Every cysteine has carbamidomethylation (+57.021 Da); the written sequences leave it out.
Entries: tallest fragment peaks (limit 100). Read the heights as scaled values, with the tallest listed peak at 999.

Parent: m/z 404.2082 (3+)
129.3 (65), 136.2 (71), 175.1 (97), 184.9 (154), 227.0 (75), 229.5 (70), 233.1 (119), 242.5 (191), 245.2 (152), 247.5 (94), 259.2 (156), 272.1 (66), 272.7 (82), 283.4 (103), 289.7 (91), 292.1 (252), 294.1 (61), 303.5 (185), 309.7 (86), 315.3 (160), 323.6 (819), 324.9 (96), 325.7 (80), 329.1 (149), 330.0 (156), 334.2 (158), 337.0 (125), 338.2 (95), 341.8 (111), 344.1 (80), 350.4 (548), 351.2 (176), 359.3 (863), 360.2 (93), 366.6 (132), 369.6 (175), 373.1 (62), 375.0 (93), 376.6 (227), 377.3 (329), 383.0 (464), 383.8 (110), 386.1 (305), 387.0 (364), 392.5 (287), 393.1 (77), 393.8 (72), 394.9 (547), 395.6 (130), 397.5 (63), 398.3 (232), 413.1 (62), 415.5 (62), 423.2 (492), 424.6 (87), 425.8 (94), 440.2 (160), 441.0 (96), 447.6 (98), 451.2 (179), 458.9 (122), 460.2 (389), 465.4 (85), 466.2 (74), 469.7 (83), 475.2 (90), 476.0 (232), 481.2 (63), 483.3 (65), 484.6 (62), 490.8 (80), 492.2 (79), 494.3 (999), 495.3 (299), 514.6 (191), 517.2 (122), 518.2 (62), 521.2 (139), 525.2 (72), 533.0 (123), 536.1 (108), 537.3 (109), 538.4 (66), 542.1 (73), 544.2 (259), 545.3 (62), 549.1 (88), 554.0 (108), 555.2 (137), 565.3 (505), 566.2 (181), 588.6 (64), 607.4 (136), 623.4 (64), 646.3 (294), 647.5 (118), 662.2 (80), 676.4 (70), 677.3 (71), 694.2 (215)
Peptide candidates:
* KYPQEAAEFK (0.99)
Molecular formula: C56H83N13O17 | Precursor error: -0.2 ppm | Cleavages seen: 6 of 9 | Organism: Ceratopteris richardii | Stretches of unproven order: K1-Y2, P3-Q4, F9-K10
Interpreted peaks:
m/z 136.2: Imm-Y
m/z 283.4: y5 2+
m/z 292.1: b2
m/z 294.1: y2
m/z 323.6: b5 2+
m/z 350.4: b6-H2O 2+
m/z 359.3: b6 2+
m/z 394.9: b7 2+
m/z 423.2: y3
m/z 460.2: y8 2+
m/z 494.3: y4
m/z 495.3: y4 isotope
m/z 517.2: b4
m/z 565.3: y5
m/z 566.2: y5 isotope
m/z 646.3: b5
m/z 694.2: y6

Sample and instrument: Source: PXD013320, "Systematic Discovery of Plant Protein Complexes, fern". Taxon: Ceratopteris richardii. Recorded for this sample: run type: fraction series; material: frond extract; extract: native extract, size exclusion chromatography. Proteins were proteolysed with trypsin. The measurements were made on Orbitrap Fusion. MS2 resolution: low (0.5 m/z tolerance).